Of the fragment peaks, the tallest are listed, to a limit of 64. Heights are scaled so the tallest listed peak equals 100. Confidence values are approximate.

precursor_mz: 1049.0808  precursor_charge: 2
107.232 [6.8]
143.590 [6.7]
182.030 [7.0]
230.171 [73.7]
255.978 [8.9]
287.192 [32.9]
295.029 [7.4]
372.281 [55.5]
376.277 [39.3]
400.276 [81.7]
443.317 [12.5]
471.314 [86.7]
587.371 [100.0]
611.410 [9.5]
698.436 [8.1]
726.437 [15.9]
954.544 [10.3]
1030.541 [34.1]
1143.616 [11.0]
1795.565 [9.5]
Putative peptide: [+229.1629]-GIAPASPMLGNASNPNK[+229.1629] [near certain, 99%]
Modifications: a TMT 6/10/11-plex tag on the N-terminus and a TMT 6/10/11-plex tag on K17 | Theoretical neutral mass: 2096.1454 Da | Precursor mass error: +0.8 ppm | Share of listed intensity explained: 87% | Observed mass: 2096.147 Da | Residues the ladder does not order: P4-S6, P7-L9, G10-N14, P15-N16
Peak assignments:
ion	m/z
y1	376.277
y3	587.371
y8	1030.541
b1	287.192
b2	400.276
b3	471.314
b6	726.437
a2	372.281
a3	443.317
a6	698.436
tag ion	230.171

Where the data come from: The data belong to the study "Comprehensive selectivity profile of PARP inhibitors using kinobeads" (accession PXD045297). Species: Homo sapiens. Recorded for this sample: material: lysate mix of HEK293, K-562, HepG2 cells and placenta; method: kinobeads pull-down, TMT labelled. Digest: trypsin.